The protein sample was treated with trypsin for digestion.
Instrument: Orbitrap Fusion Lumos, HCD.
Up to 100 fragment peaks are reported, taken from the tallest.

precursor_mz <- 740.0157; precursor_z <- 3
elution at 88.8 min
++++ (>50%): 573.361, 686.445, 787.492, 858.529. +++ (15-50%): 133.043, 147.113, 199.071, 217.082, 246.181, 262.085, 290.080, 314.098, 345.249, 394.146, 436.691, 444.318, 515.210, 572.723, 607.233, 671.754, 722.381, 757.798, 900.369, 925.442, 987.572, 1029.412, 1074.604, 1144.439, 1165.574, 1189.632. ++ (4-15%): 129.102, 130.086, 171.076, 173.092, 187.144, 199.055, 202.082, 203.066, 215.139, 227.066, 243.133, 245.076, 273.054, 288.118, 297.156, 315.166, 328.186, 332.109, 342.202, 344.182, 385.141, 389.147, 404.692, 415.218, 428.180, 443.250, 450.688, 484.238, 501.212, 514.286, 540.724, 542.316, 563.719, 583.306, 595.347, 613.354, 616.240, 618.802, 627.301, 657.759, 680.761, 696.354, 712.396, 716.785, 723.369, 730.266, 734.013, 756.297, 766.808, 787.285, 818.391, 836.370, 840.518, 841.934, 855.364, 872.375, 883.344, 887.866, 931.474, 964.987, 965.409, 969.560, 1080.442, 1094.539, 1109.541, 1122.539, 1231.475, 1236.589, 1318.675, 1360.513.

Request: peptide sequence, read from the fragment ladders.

The precursor at m/z 740.0157, charge 3+, has a neutral mass of 2217.025 Da.

Reading the y ions from the C-terminus, with water plus a proton (19.018) as the start:
y1 147.113: +128.095 = K
y2 246.181: +99.068 = V
y3 345.249: +99.068 = V
y4 444.318: +99.069 = V
y5 573.361: +129.043 = E
y6 686.445: +113.084 = L/I
y7 787.492: +101.047 = T
y8 858.529: +71.037 = A
y9 987.572: +129.043 = E
y10 1074.604: +87.032 = S
y11 1189.632: +115.028 = D
y12 1318.675: +129.043 = E
Step from the last y ion to MH+: 899.36 = a gap, left open

For the b series, read from the N-terminus and start from a proton (1.007):
b2 290.080: +289.073 = a gap that may be C(+57.02) + E (this step gives no order)
b3 389.147: +99.067 = V
b 730.266: +341.119 = a gap, left open
b 787.285: +57.019 = G
b 900.369: +113.084 = L/I
b 1029.412: +129.043 = E
b 1144.439: +115.027 = D
b 1231.475: +87.036 = S
b 1360.513: +129.038 = E

Together the steps give (289.073 Da)V(341.119 Da)GLEDSEATLEVVVK, with each open stretch written as its mass. L is written for L/I.

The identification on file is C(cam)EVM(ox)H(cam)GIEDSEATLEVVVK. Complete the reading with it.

Gap 289.073 -> C(cam)E (289.073)
Gap 341.119 -> M(ox)H(cam) (341.116)
Calculated mass 2217.029 Da; observed 2217.025 Da.

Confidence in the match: strong
Annotation:
129.102: y1-H2O
130.086: y1-NH3
133.043: a1
147.113: y1
173.092: int. AT
187.144: int. TL-CO
199.071: int. SE-H2O
203.066: int. DS
215.139: int. TL
217.082: int. SE
227.066: int. ED-H2O
243.133: int. IE
245.076: int. ED
246.181: y2
262.085: a2
288.118: int. SEA
290.080: b2
314.098: int. EDS-H2O
328.186: int. EVV
332.109: int. EDS
342.202: int. LEV
344.182: int. TLE
345.249: y3
385.141: b6-H2O²⁺
389.147: b3
394.146: b6²⁺
415.218: int. EATL
443.250: int. TLEV
444.318: y4
450.688: b7²⁺
515.210: b8²⁺
563.719: b9-H2O²⁺
572.723: b9²⁺
573.361: y5
607.233: b10-H2O²⁺
616.240: b10²⁺
671.754: b11-H2O²⁺
680.761: b11²⁺
686.445: y6
730.266: b5
734.013: precursor-H2O³⁺
757.798: b13-H2O²⁺
766.808: b13²⁺
787.285: b6
787.492: y7
836.370: b7-CH4SO
840.518: y8-H2O
841.934: y15²⁺
858.529: y8
872.375: a7
887.866: b15²⁺
900.369: b7
964.987: y17²⁺
965.409: b8-CH4SO
969.560: y9-H2O
987.572: y9
1029.412: b8
1074.604: y10
1080.442: b9-CH4SO
1144.439: b9
1189.632: y11
1231.475: b10
1318.675: y12
1360.513: b11